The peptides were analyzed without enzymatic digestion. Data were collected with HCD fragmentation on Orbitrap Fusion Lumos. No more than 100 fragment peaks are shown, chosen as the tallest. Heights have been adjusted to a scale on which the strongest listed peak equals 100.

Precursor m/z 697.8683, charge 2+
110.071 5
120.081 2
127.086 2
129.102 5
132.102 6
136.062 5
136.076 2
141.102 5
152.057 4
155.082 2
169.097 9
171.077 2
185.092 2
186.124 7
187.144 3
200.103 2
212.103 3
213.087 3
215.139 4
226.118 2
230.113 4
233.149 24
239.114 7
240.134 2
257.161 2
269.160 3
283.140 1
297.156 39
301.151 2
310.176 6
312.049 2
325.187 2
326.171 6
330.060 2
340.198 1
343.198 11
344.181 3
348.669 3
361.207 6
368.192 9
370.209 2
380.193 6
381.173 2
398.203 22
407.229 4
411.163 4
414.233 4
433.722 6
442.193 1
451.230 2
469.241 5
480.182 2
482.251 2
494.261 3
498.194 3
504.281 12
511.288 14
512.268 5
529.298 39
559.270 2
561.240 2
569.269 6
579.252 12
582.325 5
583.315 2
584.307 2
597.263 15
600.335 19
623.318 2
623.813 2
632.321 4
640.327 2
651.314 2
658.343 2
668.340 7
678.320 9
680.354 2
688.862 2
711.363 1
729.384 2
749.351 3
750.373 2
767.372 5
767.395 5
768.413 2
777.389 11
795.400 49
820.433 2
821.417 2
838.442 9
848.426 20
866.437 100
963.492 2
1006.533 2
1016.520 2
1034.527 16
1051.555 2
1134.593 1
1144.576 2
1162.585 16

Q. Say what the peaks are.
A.
mz,ion
132.102,y1
233.149,y2
361.207,y3
529.298,y5
600.335,y6
239.114,b2
411.163,b4
498.194,b5
597.263,b6
348.669,b7²⁺
795.400,b8
398.203,b8²⁺
866.437,b9
433.722,b9²⁺
963.492,b10
482.251,b10²⁺
1034.527,b11
1162.585,b12
632.321,b13²⁺
215.139,y2-H2O
343.198,y3-H2O
344.181,y3-NH3
414.233,y4-H2O
511.288,y5-H2O
512.268,y5-NH3
582.325,y6-H2O
480.182,b5-H2O
579.252,b6-H2O
678.320,b7-H2O
777.389,b8-H2O
848.426,b9-H2O
1016.520,b11-H2O
1144.576,b12-H2O
623.318,b13-H2O²⁺
569.269,a6
838.442,a9
1006.533,a11
1134.593,a12
688.862,precursor-H2O²⁺
141.102,internal AP-CO
169.097,internal AP
200.103,internal AQ
212.103,internal QT-H2O
230.113,internal QT
240.134,internal APA
283.140,internal AQT-H2O
297.156,internal PAQ
301.151,internal AQT
368.192,internal APAQ
110.071,immonium H

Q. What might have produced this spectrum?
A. HTGDSVVVAPAQTL
Confidence: 99%

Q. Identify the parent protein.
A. Carbamoyl-phosphate synthase [ammonia], mitochondrial (CPS1, P31327), residues 659 to 672.

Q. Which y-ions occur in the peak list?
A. y1, y2, y3, y5 and y6.